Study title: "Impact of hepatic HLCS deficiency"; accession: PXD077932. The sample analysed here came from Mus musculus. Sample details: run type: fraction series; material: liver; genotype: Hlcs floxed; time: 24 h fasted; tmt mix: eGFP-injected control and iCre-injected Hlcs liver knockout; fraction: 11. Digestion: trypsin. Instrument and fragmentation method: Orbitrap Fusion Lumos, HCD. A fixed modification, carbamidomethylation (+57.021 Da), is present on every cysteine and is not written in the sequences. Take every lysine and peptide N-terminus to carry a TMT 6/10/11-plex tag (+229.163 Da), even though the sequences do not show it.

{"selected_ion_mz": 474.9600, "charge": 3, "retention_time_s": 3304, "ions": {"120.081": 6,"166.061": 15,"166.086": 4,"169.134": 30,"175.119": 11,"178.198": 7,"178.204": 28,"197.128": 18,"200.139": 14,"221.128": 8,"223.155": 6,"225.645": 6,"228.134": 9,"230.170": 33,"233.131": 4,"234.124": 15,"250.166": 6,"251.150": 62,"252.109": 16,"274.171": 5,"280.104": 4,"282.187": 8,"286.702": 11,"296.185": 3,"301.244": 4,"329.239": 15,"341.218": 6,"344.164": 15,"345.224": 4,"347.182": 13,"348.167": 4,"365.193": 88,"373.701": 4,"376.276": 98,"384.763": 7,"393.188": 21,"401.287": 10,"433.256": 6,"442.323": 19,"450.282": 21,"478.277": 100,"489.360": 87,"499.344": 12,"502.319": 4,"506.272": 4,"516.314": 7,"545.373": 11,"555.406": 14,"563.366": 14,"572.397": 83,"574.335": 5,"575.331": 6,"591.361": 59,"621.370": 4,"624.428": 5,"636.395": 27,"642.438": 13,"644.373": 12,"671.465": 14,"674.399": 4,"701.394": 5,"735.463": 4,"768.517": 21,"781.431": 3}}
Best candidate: VLLSHQDLLR - high, 90%
Share of listed intensity explained: 12%; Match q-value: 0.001; Source protein: C-type lectin domain family 4 member G (Clec4g, Q8BNX1); Location: 62-71; Measured neutral mass: 1421.858 Da
Identified fragments: 175.12 y1, 401.29 y3, 516.31 y4, 644.37 y5, 781.43 y6, 329.24 b1, 442.32 b2, 555.41 b3, 642.44 b4, 624.43 b4-H2O, 301.24 a1, 230.17 intact tag